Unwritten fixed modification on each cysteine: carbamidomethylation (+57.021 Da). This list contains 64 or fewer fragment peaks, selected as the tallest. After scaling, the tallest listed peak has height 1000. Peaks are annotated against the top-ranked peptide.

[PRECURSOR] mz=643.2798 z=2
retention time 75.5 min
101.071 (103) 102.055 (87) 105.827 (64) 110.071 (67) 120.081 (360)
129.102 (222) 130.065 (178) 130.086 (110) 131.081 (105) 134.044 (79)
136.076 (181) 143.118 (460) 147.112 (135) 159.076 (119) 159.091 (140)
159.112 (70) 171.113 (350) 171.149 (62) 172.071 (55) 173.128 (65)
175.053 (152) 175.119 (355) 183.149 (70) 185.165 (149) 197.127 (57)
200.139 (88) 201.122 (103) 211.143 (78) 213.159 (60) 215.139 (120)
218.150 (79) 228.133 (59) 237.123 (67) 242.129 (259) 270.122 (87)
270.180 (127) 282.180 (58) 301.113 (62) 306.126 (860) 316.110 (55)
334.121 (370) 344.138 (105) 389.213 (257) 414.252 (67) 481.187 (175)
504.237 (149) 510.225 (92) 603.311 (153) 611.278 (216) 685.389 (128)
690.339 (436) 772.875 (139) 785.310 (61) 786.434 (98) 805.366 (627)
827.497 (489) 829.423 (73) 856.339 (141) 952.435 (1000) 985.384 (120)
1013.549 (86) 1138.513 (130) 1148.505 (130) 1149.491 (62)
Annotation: [(120.081, "imm. F"), (159.091, "imm. W"), (175.119, "y1"), (270.122, "b2-CH4SO"), (306.126, "a2"), (316.110, "b2-H2O"), (334.121, "b2"), (389.213, "y3"), (481.187, "b3"), (504.237, "y4"), (603.311, "y5"), (611.278, "prec-CH4SO 2+"), (690.339, "y6"), (805.366, "y7"), (952.435, "y8"), (1138.513, "y9")]
Candidates:
* M[Oxidation]WFDSVDVDR	0.99
Modifications: oxidation on M1
Formula: C56H80N14O19S
Mass error: +0.4 ppm
Measured neutral mass: 1284.545 Da
Residues the ladder does not order: V8-D9

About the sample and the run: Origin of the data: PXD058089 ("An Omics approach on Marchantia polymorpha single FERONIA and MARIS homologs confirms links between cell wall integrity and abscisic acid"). This one is from Marchantia polymorpha. Digestion: trypsin. Instrument: Q Exactive Plus; fragmentation: HCD.